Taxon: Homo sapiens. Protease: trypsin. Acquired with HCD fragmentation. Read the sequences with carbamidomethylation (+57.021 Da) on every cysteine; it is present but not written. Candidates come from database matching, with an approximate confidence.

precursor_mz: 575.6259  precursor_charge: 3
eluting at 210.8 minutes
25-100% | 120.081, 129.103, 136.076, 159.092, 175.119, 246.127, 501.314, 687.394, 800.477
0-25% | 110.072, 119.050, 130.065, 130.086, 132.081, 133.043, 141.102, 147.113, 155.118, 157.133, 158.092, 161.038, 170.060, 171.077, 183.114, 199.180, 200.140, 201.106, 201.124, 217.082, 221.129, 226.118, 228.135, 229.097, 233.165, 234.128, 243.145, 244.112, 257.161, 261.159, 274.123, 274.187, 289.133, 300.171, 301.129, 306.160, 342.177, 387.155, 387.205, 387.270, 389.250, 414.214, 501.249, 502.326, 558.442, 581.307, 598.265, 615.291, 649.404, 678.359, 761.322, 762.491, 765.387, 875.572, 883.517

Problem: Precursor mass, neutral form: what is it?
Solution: With 1.00728 as the proton mass, (m/z − 1.00728) × 3 = 1723.856 Da.

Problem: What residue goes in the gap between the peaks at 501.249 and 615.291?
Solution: Gap of 114.042 observed, consistent with residue mass 114.043 for asparagine (N).

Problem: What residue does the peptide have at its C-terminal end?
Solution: R (arginine).

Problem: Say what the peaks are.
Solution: {"136.076": "imm(Y)", "159.092": "imm(W)", "687.394": "y5", "246.127": "a2", "175.119": "y1", "800.477": "y6", "501.314": "y4", "274.123": "b2", "228.135": "int(LN)", "387.205": "b3", "615.291": "b5", "883.517": "y7-CH4SO", "133.043": "a1", "387.270": "y3", "598.265": "b5-NH3", "274.187": "y2", "301.129": "int(WN)", "200.140": "int(LN-CO)", "414.214": "int(IWN)", "257.161": "y2-NH3", "158.092": "y1-NH3", "501.249": "b4", "761.322": "b6-NH3", "342.177": "int(LNN)", "300.171": "int(IW)"}

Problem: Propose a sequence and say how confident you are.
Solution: CLLNNYM[Oxidation]IWNLVR (0.99)

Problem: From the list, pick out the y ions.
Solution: y1, y2, y3, y4, y5 and y6.

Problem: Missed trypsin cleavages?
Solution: Zero missed sites.

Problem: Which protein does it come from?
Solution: Endothelin-converting enzyme 1 (ECE1, P42892), residues 388 to 400.

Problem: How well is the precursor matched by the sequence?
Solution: Calc. m/z 575.6252, error +1.2 ppm.